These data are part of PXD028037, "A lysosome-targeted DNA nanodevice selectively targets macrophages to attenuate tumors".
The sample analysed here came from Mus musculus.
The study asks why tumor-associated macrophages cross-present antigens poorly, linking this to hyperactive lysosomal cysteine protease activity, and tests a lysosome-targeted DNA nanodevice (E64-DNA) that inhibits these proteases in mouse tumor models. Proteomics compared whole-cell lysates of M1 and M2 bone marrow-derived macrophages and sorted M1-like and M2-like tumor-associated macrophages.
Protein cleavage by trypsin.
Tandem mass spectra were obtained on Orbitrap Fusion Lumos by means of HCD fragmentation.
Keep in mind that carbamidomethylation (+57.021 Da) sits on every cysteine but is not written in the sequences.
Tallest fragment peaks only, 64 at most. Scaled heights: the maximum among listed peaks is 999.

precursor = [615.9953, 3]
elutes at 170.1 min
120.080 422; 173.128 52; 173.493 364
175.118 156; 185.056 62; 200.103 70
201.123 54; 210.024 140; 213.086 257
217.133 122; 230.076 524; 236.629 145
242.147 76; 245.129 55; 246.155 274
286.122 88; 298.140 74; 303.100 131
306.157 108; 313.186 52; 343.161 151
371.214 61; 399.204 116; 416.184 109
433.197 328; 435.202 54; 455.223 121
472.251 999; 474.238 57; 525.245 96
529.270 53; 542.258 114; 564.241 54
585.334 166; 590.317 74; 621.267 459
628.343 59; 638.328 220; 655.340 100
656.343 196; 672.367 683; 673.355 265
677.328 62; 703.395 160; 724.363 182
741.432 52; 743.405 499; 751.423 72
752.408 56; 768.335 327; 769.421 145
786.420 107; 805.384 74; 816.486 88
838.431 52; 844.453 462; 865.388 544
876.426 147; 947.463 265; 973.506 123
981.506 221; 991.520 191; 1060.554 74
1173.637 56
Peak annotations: 120.080 -> Imm-F; 173.128 -> int(LS-CO); 175.118 -> y1; 200.103 -> int(QA); 201.123 -> int(LS); 230.076 -> b2; 236.629 -> y4++; 246.155 -> y2; 298.140 -> int(PEA); 313.186 -> int(IQA); 343.161 -> b3; 455.223 -> y4-NH3; 472.251 -> y4; 542.258 -> b5; 585.334 -> y5; 655.340 -> b6; 672.367 -> y6; 724.363 -> b7-H2O; 743.405 -> y7; 752.408 -> y14++; 838.431 -> b8-NH3; 844.453 -> y8; 973.506 -> y9-H2O; 991.520 -> y9
Best hit: DNIQALSIFTASLPEAR
Chance of being right: 0.99
Alternatives: nothing close
Mods: none | Elemental formula: C81H132N22O27 | Intensity explained: 49% | Cleavages seen: 12 of 16 | From protein: E3 ubiquitin-protein ligase RNF213 (Rnf213, E9Q555) | Protein positions: 2952-2968 | Residues whose order the peaks leave open: D1-N2, Q4-A5, S7-I8, P14-E15
Apparently also in the isolation window: LPGMIGSLPDPFGEEMR (3+), giving 306.157 -> y2; 399.204 -> b4; 435.202 -> y3; 564.241 -> y4; 621.267 -> y5; 656.343 -> b7; 768.335 -> y6; 865.388 -> y7; 981.506 -> b10